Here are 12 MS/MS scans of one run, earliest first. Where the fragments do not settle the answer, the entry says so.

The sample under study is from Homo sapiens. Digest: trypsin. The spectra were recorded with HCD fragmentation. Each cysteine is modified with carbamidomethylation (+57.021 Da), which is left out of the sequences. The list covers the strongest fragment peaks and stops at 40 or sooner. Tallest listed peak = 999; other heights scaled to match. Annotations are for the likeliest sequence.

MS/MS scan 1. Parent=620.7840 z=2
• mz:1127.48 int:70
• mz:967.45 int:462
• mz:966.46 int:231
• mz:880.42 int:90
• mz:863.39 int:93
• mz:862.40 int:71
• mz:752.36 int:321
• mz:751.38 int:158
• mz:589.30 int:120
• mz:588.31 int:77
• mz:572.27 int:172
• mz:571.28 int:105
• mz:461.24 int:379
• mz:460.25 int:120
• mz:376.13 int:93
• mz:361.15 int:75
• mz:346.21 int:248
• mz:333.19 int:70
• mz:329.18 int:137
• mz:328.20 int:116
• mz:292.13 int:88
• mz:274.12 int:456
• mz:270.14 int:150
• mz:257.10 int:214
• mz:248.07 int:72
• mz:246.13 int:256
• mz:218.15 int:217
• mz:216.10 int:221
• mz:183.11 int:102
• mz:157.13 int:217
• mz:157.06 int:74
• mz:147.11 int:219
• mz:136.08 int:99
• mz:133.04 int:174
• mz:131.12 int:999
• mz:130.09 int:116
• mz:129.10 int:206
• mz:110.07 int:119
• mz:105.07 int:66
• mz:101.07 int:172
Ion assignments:
147.11 → y1
218.15 → y2
346.21 → y3
461.24 → y4
589.30 → y5
752.36 → y6
880.42 → y7
967.45 → y8
1127.48 → y9
274.12 → b2
361.15 → b3
129.10 → y1-H2O
130.09 → y1-NH3
328.20 → y3-H2O
329.18 → y3-NH3
572.27 → y5-NH3
863.39 → y7-NH3
246.13 → a2
216.10 → internal SQ
248.07 → internal CS
292.13 → internal QY
376.13 → internal CSQ
101.07 → Q immonium
133.04 → C(cam) immonium
136.08 → Y immonium
Plausible peptides:
1) LCSQYQN(+0.98)QAK | 0.90
Mods: deamidation on N7; Calculated monoisotopic mass: 1239.5554 Da; Mass error: -1.6 ppm; Backbone bonds with an ion: 9 of 9; Source protein: Serine protease inhibitor Kazal-type 5 (SPINK5, Q9NQ38); Protein positions: 296-305; Organism: Homo sapiens; Neutral mass: 1239.553 Da

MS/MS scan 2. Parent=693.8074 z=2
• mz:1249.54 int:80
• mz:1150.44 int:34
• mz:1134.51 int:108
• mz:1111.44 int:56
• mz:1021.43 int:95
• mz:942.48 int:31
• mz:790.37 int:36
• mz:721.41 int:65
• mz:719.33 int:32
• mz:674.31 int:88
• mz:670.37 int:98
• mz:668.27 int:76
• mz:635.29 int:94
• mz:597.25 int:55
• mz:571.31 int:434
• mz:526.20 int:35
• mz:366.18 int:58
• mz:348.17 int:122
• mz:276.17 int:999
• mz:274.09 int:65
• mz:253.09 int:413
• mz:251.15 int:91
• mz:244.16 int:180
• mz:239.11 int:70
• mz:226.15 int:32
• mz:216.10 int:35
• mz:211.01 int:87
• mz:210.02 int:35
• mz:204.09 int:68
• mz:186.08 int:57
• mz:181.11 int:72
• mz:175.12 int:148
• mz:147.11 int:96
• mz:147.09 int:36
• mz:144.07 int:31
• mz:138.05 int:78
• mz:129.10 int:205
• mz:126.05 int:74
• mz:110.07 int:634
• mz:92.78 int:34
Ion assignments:
175.12 → y1
276.17 → y2
719.33 → y6
790.37 → y7
1021.43 → y9
1134.51 → y10
1249.54 → y11
253.09 → b2
366.18 → b3
526.20 → b4
597.25 → b5
668.27 → b6
1111.44 → b10
348.17 → b3-H2O
110.07 → H immonium
Plausible peptides:
1) HDLCAAAQEN(+0.98)TR | 0.98
Mods: deamidation on N10; Calculated monoisotopic mass: 1385.5994 Da; Mass error: +0.6 ppm; Backbone bonds with an ion: 8 of 11; Source protein: Stanniocalcin-2 (STC2, O76061); Protein positions: 143-154; Organism: Homo sapiens; Neutral mass: 1385.600 Da

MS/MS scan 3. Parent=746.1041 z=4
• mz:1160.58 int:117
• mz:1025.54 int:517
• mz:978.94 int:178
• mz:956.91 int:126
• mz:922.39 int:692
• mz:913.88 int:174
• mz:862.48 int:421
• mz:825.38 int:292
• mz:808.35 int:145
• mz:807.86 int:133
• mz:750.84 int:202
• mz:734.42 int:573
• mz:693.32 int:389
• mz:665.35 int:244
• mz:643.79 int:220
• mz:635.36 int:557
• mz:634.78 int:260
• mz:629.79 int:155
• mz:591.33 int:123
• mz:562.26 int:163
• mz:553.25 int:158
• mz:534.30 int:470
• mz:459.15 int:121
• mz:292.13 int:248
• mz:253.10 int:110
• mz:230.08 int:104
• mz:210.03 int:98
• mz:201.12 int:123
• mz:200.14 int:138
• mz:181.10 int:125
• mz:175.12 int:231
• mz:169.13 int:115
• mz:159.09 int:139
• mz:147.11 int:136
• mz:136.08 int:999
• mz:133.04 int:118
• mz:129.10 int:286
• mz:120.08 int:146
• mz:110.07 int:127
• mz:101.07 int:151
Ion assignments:
175.12 → y1
534.30 → y4
734.42 → y6
862.48 → y7
1025.54 → y8
665.35 → b6
825.38 → b7
562.26 → b10(2+)
643.79 → b11(2+)
693.32 → b12(2+)
750.84 → b13(2+)
807.86 → b14(2+)
922.39 → b16(2+)
978.94 → b17(2+)
808.35 → b7-NH3
553.25 → b10-H2O(2+)
634.78 → b11-H2O(2+)
913.88 → b16-NH3(2+)
201.12 → internal VT
230.08 → internal N(+0.98)N
292.13 → internal YQ
459.15 → internal N(+0.98)NND
101.07 → Q immonium
110.07 → H immonium
133.04 → C(cam) immonium
136.08 → Y immonium
Plausible peptides:
1) RQATAHCPNSYVN(+0.98)NNDIYQVTPVYR | 0.85
2) RQATAHCPNSYVNN(+0.98)NDIYQVTPVYR | 0.10
Mods: deamidation on N13; Calculated monoisotopic mass: 2980.3886 Da; Mass error: -0.4 ppm; Backbone bonds with an ion: 13 of 24; Source protein: Tubulointerstitial nephritis antigen-like (TINAGL1, Q9GZM7); Protein positions: 321-345; Organism: Homo sapiens; Neutral mass: 2980.387 Da

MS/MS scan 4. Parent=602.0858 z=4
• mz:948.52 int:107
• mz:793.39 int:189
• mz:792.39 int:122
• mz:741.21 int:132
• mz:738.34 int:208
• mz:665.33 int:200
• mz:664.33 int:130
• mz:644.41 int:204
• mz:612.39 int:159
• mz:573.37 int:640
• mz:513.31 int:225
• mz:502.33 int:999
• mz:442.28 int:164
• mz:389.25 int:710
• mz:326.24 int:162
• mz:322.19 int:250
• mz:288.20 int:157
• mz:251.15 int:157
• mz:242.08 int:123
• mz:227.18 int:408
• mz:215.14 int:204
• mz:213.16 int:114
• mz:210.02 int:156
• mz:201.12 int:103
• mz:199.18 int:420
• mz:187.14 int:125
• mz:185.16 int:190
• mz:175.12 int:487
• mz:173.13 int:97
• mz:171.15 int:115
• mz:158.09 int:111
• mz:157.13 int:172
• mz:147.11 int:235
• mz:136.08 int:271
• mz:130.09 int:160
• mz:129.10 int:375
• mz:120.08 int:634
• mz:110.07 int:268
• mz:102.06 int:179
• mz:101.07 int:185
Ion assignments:
175.12 → y1
288.20 → y2
389.25 → y3
502.33 → y4
573.37 → y5
644.41 → y6
227.18 → b2
326.24 → b3
948.52 → b8
158.09 → y1-NH3
199.18 → a2
173.13 → internal VT-CO
185.16 → internal LV-CO
187.14 → internal LT-CO
201.12 → internal VT
213.16 → internal LV
215.14 → internal LT
251.15 → internal IH
101.07 → Q immonium
102.06 → E immonium
110.07 → H immonium
Plausible peptides:
1) ILVIHDEQKGPEVTSNAALTLR selected as M+1 | 0.90
Mods: none; Calculated monoisotopic mass: 2403.3122 Da; Backbone bonds with an ion: 9 of 21; Source protein: A disintegrin and metalloproteinase with thrombospondin motifs 1 (ADAMTS1, Q9UHI8); Protein positions: 309-330; Organism: Homo sapiens; Neutral mass: 2404.314 Da (M+1 peak)

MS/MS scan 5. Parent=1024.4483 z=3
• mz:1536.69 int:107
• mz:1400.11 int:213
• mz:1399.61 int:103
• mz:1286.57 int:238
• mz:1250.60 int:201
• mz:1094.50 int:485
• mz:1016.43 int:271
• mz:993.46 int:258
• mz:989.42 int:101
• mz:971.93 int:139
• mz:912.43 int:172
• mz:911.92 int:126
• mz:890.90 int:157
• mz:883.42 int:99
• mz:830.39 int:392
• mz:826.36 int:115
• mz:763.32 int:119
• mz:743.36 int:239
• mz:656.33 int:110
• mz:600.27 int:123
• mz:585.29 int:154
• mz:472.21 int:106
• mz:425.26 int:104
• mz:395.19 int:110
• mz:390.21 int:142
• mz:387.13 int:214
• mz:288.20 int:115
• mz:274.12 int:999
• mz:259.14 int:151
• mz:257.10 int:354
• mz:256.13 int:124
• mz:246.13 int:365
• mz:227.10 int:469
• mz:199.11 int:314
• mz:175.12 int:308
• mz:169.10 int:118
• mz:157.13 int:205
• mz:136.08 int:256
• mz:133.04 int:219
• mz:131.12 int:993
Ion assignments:
175.12 → y1
288.20 → y2
425.26 → y3
585.29 → y4
656.33 → y5
743.36 → y6
830.39 → y7
993.46 → y8
1094.50 → y9
1250.60 → y11
1536.69 → y14
1286.57 → y23(2+)
1399.61 → y25(2+)
274.12 → b2
246.13 → a2
169.10 → internal PA
199.11 → internal PE-CO
227.10 → internal PE
256.13 → internal PAS
387.13 → internal CPE
395.19 → internal PEPA
472.21 → internal PASSE
600.27 → internal PASSEQ
133.04 → C(cam) immonium
136.08 → Y immonium
1400.11 → y25(2+)+i
Plausible peptides:
1) ICPEPASSEQYLCGNDGVTYSSACHLR | 0.99
Mods: only the fixed ones; Calculated monoisotopic mass: 3070.3219 Da; Mass error: +0.4 ppm; Backbone bonds with an ion: 13 of 26; Source protein: Follistatin (FST, P19883); Protein positions: 195-221; Organism: Homo sapiens; Neutral mass: 3070.323 Da

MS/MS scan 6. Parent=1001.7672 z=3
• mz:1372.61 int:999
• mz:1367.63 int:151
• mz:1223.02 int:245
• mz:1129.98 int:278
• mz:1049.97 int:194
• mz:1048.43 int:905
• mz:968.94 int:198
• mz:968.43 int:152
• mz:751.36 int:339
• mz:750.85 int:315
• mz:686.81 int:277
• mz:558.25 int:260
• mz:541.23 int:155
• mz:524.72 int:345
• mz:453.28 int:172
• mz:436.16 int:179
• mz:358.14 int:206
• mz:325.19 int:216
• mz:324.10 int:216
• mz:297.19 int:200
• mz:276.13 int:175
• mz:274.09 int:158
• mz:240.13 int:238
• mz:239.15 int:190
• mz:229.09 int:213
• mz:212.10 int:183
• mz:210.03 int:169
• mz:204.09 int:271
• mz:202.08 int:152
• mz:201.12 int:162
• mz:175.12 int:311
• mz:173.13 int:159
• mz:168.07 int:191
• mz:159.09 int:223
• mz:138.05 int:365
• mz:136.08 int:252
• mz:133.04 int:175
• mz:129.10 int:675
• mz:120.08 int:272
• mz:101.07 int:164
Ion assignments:
175.12 → y1
1048.43 → y8
524.72 → y8(2+)
1372.61 → y12
686.81 → y12(2+)
750.85 → y13(2+)
968.43 → y16(2+)
1049.97 → y17(2+)
1129.98 → y18(2+)
1223.02 → y19(2+)
201.12 → b2
558.25 → b5
541.23 → b5-NH3
173.13 → a2
202.08 → internal SN
212.10 → internal PGG
229.09 → internal NN
276.13 → internal FQ
324.10 → internal CY
325.19 → internal PGGL
358.14 → internal NNE
436.16 → internal CFQ
101.07 → Q immonium
120.08 → F immonium
133.04 → C(cam) immonium
136.08 → Y immonium
159.09 → W immonium
751.36 → y13(2+)+i
968.94 → y16(2+)+i
Plausible peptides:
1) LSNNEWCYCFQKPGGLPCQNEMNR selected as M+1 | 0.90
Mods: only the fixed ones; Calculated monoisotopic mass: 3001.2728 Da; Backbone bonds with an ion: 9 of 23; Source protein: Testican-1 (SPOCK1, Q08629); Protein positions: 296-319; Organism: Homo sapiens; Neutral mass: 3002.280 Da (M+1 peak)

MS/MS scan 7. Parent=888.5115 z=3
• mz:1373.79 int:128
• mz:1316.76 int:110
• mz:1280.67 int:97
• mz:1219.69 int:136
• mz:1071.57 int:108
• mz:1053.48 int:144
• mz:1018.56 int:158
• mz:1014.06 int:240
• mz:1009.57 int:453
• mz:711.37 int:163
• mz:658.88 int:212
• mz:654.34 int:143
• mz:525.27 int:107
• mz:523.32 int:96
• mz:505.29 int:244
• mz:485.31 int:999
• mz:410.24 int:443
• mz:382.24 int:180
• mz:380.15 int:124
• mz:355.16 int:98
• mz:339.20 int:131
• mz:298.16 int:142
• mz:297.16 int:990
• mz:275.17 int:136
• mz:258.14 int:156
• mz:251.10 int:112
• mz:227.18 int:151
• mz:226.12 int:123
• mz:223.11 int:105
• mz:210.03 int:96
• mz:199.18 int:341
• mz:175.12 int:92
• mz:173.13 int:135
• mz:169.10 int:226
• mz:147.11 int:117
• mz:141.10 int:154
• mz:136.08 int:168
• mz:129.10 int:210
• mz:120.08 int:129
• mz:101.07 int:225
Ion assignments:
147.11 → y1
275.17 → y2
485.31 → y4
1009.57 → y9
505.29 → y9(2+)
1316.76 → y12
658.88 → y12(2+)
1373.79 → y13
1014.06 → y19(2+)
227.18 → b2
523.32 → b5
129.10 → y1-H2O
258.14 → y2-NH3
199.18 → a2
141.10 → internal PA-CO
169.10 → internal PA
226.12 → internal PQ
297.16 → internal PAQ
339.20 → internal QLP
355.16 → internal PQE
410.24 → internal LPAQ
525.27 → internal PQEAV
654.34 → internal PAEKEV
101.07 → Q immonium
Plausible peptides:
1) LLPAQLPAEKEVGPPLPQEAVPLQK selected as M+1 | 0.90
Mods: none; Calculated monoisotopic mass: 2661.5105 Da; Backbone bonds with an ion: 9 of 24; Source protein: Extracellular matrix protein 1 (ECM1, Q16610); Protein positions: 91-115; Organism: Homo sapiens; Neutral mass: 2662.513 Da (M+1 peak)

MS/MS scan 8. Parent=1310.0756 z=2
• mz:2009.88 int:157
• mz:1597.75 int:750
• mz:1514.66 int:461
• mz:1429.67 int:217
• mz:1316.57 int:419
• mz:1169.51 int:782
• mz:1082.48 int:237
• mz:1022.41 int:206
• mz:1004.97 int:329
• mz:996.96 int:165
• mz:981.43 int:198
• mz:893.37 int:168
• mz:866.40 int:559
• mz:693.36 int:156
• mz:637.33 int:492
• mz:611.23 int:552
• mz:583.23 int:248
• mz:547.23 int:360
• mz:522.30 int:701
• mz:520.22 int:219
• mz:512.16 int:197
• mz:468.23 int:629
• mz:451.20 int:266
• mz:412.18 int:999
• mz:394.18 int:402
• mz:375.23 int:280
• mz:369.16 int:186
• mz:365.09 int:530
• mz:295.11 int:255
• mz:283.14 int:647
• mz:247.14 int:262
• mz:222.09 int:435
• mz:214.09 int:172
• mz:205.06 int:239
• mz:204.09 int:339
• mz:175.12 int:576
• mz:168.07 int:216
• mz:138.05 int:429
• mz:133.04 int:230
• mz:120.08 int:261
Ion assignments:
175.12 → y1
375.23 → y3
522.30 → y4
637.33 → y5
866.40 → y7
981.43 → y8
1082.48 → y9
1169.51 → y10
1316.57 → y11
1429.67 → y12
1597.75 → y14
1004.97 → y18(2+)
247.14 → b2
394.18 → b3
451.20 → b4
611.23 → b5
893.37 → b8
1022.41 → b9
547.23 → b5-CH4SO
583.23 → a5
205.06 → internal M(+15.99)G
283.14 → internal PGQ
295.11 → internal FM(+15.99)
365.09 → internal M(+15.99)GC
412.18 → internal PGQE
512.16 → internal FM(+15.99)GC
120.08 → F immonium
133.04 → C(cam) immonium
Plausible peptides:
1) VFM(+15.99)GCPGQEPALFSTDNDDFTVR | 0.99
Mods: oxidation on M3; Calculated monoisotopic mass: 2618.1417 Da; Mass error: -1.9 ppm; Backbone bonds with an ion: 16 of 22; Source protein: Cadherin-3 (CDH3, P22223); Protein positions: 54-76; Organism: Homo sapiens; Neutral mass: 2618.137 Da

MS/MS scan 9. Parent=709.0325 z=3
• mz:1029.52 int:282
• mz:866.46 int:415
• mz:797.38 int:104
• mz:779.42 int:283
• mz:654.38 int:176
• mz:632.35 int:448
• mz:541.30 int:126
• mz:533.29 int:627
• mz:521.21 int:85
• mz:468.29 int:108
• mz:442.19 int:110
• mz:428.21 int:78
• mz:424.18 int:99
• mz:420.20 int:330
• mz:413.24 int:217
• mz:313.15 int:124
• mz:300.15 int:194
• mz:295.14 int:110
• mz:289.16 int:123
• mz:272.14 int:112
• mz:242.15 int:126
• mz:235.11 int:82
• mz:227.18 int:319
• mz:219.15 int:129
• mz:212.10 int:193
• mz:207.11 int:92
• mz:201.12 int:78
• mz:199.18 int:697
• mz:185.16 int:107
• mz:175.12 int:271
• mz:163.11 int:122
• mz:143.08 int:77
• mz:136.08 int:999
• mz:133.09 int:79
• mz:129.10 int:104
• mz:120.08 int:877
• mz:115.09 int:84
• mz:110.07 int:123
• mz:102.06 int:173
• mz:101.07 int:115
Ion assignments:
175.12 → y1
289.16 → y2
420.20 → y3
533.29 → y4
632.35 → y5
779.42 → y6
866.46 → y7
1029.52 → y8
227.18 → b2
413.24 → b4
654.38 → b6
272.14 → y2-NH3
199.18 → a2
207.11 → internal SF-CO
212.10 → internal PN
235.11 → internal SF
242.15 → internal LQ
295.14 → internal PNT-H2O
300.15 → internal IAD
313.15 → internal PNT
428.21 → internal ADLQ
442.19 → internal PNTE
101.07 → Q immonium
102.06 → E immonium
120.08 → F immonium
136.08 → Y immonium
Plausible peptides:
1) LIADLQPNTEYSFVLMNR selected as M+1 | 0.90
Mods: none; Calculated monoisotopic mass: 2123.0721 Da; Backbone bonds with an ion: 11 of 17; Source protein: Receptor-type tyrosine-protein phosphatase F (PTPRF, P10586); Protein positions: 1063-1080; Organism: Homo sapiens; Neutral mass: 2124.076 Da (M+1 peak)

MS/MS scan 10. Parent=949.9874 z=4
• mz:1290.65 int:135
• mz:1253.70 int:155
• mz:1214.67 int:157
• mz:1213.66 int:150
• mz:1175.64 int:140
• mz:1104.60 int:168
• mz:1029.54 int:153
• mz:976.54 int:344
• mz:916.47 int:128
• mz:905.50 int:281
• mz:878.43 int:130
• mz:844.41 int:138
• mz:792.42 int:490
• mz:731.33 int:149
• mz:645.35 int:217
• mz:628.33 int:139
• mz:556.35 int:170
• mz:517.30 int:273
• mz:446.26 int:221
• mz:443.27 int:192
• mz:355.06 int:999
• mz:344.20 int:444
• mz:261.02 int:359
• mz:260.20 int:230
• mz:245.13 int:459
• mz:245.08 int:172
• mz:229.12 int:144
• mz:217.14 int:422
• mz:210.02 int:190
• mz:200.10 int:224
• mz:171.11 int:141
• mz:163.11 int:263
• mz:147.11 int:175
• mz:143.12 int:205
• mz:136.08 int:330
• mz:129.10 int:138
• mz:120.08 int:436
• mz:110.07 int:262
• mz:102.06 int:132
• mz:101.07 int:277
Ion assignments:
147.11 → y1
260.20 → y2
446.26 → y4
517.30 → y5
645.35 → y6
792.42 → y7
905.50 → y8
976.54 → y9
1104.60 → y10
1175.64 → y11
245.13 → b2
344.20 → b3
443.27 → b4
556.35 → b5
1253.70 → b11
129.10 → y1-H2O
628.33 → y6-NH3
217.14 → a2
143.12 → internal GI-CO
171.11 → internal GI
200.10 → internal QA
229.12 → internal ID
245.08 → internal DE
101.07 → Q immonium
102.06 → E immonium
120.08 → F immonium
Plausible peptides:
1) MLVVLLQANRDPDAGIDEAQVEQDAQALFQAGELK selected as M+1 | 0.90
Mods: none; Calculated monoisotopic mass: 3794.9149 Da; Backbone bonds with an ion: 15 of 34; Source protein: Annexin A5 (ANXA5, P08758); Protein positions: 152-186; Organism: Homo sapiens; Neutral mass: 3795.920 Da (M+1 peak)

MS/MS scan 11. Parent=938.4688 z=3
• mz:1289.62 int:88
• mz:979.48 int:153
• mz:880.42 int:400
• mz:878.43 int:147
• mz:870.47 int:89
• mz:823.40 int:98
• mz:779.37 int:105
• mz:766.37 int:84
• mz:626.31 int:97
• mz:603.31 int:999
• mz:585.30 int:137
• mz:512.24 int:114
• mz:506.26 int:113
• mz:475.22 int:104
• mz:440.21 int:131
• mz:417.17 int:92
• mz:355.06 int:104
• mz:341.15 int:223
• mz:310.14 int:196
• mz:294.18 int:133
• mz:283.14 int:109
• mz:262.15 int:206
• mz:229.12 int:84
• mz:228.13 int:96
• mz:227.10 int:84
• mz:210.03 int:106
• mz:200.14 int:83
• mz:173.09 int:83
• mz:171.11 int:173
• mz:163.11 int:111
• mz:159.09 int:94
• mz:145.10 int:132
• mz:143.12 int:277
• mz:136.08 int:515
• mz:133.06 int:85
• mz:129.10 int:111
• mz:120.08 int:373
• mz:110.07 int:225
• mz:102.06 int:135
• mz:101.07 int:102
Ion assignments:
294.18 → y2
506.26 → y4
603.31 → y5
766.37 → y6
823.40 → y7
880.42 → y8
979.48 → y9
1289.62 → y11
417.17 → b4
870.47 → b8
129.10 → y1-H2O
585.30 → y5-H2O
512.24 → b5-H2O
626.31 → b6-NH3
200.14 → internal LN-CO
227.10 → internal PE
228.13 → internal LN
229.12 → internal LD
310.14 → internal PPD
341.15 → internal PEN
440.21 → internal NLDP
102.06 → E immonium
120.08 → F immonium
136.08 → Y immonium
Plausible peptides:
1) NSNTLLNLDPENVVFYVGGYPPDFK selected as M+1 | 0.90
Mods: none; Calculated monoisotopic mass: 2811.3756 Da; Backbone bonds with an ion: 10 of 24; Source protein: Laminin subunit alpha-3 (LAMA3, Q16787); Protein positions: 2524-2548; Organism: Homo sapiens; Neutral mass: 2812.385 Da (M+1 peak)

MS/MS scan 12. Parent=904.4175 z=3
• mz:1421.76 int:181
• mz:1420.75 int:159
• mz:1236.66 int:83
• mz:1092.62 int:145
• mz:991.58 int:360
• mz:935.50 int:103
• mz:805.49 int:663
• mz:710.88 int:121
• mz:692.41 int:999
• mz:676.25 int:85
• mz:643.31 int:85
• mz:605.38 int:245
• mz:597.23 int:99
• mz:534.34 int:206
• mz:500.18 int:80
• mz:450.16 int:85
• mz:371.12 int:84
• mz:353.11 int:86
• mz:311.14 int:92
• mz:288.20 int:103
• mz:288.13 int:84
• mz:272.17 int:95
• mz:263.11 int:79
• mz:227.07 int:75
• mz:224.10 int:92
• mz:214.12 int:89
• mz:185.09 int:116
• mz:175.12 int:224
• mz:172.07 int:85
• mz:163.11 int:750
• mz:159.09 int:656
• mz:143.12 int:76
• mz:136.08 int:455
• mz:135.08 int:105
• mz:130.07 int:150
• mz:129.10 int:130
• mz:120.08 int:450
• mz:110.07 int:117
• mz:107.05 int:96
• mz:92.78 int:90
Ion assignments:
175.12 → y1
288.20 → y2
534.34 → y4
605.38 → y5
692.41 → y6
805.49 → y7
991.58 → y8
1092.62 → y9
1236.66 → y11
1420.75 → y13
710.88 → y13(2+)
227.07 → b2-H2O
371.12 → b4-H2O
676.25 → b7-H2O
172.07 → internal GN
185.09 → internal PS
288.13 → internal TW
450.16 → internal GNYD
120.08 → F immonium
136.08 → Y immonium
159.09 → W immonium
1421.76 → y13+i
Plausible peptides:
1) EDGSFSAFGNYDPSGSTWLSAFVLR selected as M+1 | 0.80
2) EDGSFSAFGN(+0.98)YDPSGSTWLSAFVLR | 0.10
Source protein: CD109 antigen (CD109, Q6YHK3); Protein positions: 970-994; Organism: Homo sapiens; Neutral mass: 2710.231 Da (M+1 peak)